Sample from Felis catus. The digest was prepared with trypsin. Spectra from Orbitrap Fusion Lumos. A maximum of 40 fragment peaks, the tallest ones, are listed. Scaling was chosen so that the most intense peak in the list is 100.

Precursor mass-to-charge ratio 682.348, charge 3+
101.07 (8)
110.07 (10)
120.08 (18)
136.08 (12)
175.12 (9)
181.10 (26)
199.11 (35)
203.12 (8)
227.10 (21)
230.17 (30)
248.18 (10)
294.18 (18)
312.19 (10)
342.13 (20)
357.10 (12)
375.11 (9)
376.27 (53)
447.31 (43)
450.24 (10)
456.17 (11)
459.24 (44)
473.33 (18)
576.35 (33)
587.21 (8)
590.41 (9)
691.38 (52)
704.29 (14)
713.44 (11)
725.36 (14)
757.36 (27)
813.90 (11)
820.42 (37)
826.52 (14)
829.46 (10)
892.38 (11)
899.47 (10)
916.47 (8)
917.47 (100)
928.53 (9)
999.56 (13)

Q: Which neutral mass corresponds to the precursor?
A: Evaluating 3 × (m/z − 1.00728) gives 2044.022 Da.

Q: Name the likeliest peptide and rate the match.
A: DGDSVMVLPTIPEDEAK(+229.16) - confident

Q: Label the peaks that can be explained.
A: y6 = 917.47 | y1 = 376.27 | y4 = 691.38 | y6^2 = 459.24 | y2 = 447.31 | y5 = 820.42 | internal PT = 199.11 | y3 = 576.35 | whole tag = 230.17 | internal PT-H2O = 181.10 | internal PE = 227.10 | internal PED = 342.13 | internal LPT-H2O = 294.18 | b7 = 704.29 | b4-H2O = 357.10 | b5-H2O = 456.17 | internal LPT = 312.19 | y6-H2O = 899.47 | y6-H2O^2 = 450.24 | b4 = 375.11 | b6-H2O = 587.21

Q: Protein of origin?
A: Peroxiredoxin-6 (PRDX6, A0ABI7WE97), residues 205 to 221.

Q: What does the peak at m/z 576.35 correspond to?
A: You are looking at y3 at m/z 576.35, which corresponds to the last 3 residues (EAK), charge 1+.